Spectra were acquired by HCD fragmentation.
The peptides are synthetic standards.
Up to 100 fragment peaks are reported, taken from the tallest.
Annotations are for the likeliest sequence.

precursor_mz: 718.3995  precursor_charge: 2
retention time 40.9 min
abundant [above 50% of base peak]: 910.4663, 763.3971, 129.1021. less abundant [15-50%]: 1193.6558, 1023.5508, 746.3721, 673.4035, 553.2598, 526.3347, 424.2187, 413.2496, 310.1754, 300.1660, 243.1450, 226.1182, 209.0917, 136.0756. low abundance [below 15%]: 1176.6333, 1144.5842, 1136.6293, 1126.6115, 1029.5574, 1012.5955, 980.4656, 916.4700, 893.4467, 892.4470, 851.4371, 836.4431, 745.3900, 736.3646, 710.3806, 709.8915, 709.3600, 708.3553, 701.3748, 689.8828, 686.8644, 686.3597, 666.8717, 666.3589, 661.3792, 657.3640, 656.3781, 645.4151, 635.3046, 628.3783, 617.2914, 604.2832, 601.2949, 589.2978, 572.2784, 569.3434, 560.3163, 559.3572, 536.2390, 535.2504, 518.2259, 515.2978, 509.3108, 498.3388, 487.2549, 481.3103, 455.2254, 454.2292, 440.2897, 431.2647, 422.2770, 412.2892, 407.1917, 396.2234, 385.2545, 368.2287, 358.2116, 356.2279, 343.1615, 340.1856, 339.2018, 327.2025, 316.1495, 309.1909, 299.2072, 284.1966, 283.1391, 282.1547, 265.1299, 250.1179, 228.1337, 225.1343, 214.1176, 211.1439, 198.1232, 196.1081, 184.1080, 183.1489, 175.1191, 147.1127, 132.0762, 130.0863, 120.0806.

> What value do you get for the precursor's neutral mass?
1434.784 Da, which is the difference m/z − 1.00728 multiplied by 2.

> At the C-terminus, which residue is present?
Lysine [K].

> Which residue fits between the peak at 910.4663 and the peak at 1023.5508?
The gap comes to 113.0845. The residue that fits is leucine or isoleucine (L/I), residue mass 113.0841.

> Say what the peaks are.
147.1127 y1; 310.1754 y2; 424.2187 y3; 553.2598 y4; 763.3971 y6; 910.4663 y7; 1023.5508 y8; 1136.6293 y9; 1193.6558 y10; 661.3792 y11²⁺; 243.1450 b2; 300.1660 b3; 413.2496 b4; 526.3347 b5; 673.4035 b6; 129.1021 y1-H2O; 130.0863 y1-NH3; 407.1917 y3-NH3; 535.2504 y4-H2O; 536.2390 y4-NH3; 745.3900 y6-H2O; 746.3721 y6-NH3; 892.4470 y7-H2O; 893.4467 y7-NH3; 1176.6333 y10-NH3; 225.1343 b2-H2O; 226.1182 b2-NH3; 282.1547 b3-H2O; 283.1391 b3-NH3; 396.2234 b4-NH3; 509.3108 b5-NH3; 656.3781 b6-NH3; 385.2545 a4; 498.3388 a5; 709.8915 prec-NH3²⁺; 183.1489 int(PL-CO); 211.1439 int(PL); 284.1966 int(GLI); 299.2072 int(KGL); 340.1856 int(PLE); 358.2116 int(IFP); 412.2892 int(KGLI); 431.2647 int(GLIF); 454.2292 int(PLEN); 487.2549 int(FPLE); 617.2914 int(PLENY); 120.0806 imm F; 136.0756 imm Y

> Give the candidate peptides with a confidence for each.
NKGLIFPLENYK
Match confidence: 99%